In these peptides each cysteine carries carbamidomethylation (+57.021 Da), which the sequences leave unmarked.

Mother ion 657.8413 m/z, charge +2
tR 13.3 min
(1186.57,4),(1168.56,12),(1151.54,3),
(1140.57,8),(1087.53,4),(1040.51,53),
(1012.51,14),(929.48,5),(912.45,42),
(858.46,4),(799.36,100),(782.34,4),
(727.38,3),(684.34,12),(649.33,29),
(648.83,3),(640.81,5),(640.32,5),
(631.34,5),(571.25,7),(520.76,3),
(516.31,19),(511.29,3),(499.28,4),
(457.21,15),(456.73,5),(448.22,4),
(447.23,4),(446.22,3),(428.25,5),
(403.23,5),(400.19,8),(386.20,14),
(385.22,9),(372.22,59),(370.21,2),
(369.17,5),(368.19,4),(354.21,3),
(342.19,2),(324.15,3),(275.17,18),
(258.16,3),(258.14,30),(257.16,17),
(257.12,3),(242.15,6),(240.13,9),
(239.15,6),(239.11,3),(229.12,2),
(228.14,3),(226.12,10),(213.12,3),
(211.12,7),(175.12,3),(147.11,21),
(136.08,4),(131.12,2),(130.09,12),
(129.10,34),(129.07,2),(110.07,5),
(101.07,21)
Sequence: ARNDNLDLQQK - almost certain
Formula: C53H91N19O20; Bond coverage: 9 of 10; Protein: Major antigen-like (LOC116302485, A0A6P8ILG1); Measured neutral mass: 1313.668 Da
Peak labels:
mz,ion
799.36,b(7)
1040.51,b(9)
912.45,b(8)
129.10,y(1)-H2O
258.14,y(2)-NH3
649.33,p-NH3++
101.07,imm Q
147.11,y(1)
516.31,y(4)
275.17,y(2)
257.16,y(2)-H2O
457.21,b(4)
1012.51,a(9)
386.20,y(3)-NH3
1168.56,b(10)
684.34,b(6)
130.09,y(1)-NH3
385.22,y(3)-H2O
400.19,b(7)++
1140.57,a(10)
571.25,b(5)
211.12,b(2)-NH3
242.15,int LQ
631.34,y(5)
456.73,b(8)++
403.23,y(3)
782.34,b(7)-NH3
1087.53,y(9)
499.28,y(4)-NH3
858.46,y(7)
448.22,b(8)-NH3++
648.83,p-H2O++
228.14,b(2)
257.12,int QQ
1151.54,b(10)-NH3
520.76,b(9)++
229.12,int LD
370.21,int LQQ
342.19,b(3)

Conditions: The sample analysed here came from Actinia fragacea. The sample: extract: SDT buffer protein extract, trypsin digest. Peptides were generated by digestion with trypsin. Which instrument? Q Exactive HF.